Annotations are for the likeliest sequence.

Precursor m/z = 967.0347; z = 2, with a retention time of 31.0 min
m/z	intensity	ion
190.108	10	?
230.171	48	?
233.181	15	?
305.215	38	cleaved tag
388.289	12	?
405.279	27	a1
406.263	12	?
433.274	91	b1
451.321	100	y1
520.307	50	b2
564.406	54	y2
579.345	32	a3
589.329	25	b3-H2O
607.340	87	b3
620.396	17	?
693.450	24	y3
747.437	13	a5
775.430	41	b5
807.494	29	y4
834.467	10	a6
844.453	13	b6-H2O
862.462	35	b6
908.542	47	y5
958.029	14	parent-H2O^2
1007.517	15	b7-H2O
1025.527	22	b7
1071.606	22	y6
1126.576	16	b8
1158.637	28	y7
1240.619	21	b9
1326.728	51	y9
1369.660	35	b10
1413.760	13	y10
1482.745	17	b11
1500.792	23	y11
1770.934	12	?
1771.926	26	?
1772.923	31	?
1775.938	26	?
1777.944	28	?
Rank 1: [+304.2071]-QSSPASYTNELK[+304.2071] (99%)
PTMs: a TMTpro tag on the N-terminus and a TMTpro tag on K12
Chemical formula: C72[13C]14H139N17[15N]4O28
Theoretical neutral mass: 1932.0450 Da
Error: +5.1 ppm
Explained intensity: 81%
Cleavages seen: 10 of 11
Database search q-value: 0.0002
Source protein: LIM domain and actin-binding protein 1 (Lima1, Q9ERG0)
Order not fixed by the main ion series: P4-A5

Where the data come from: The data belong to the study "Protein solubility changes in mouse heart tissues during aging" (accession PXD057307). Organism: Mus musculus. Recorded for this sample: material: heart tissue; fraction: 31. The peptides come from proteins digested with trypsin. Which instrument and fragmentation? Q Exactive HF and HCD.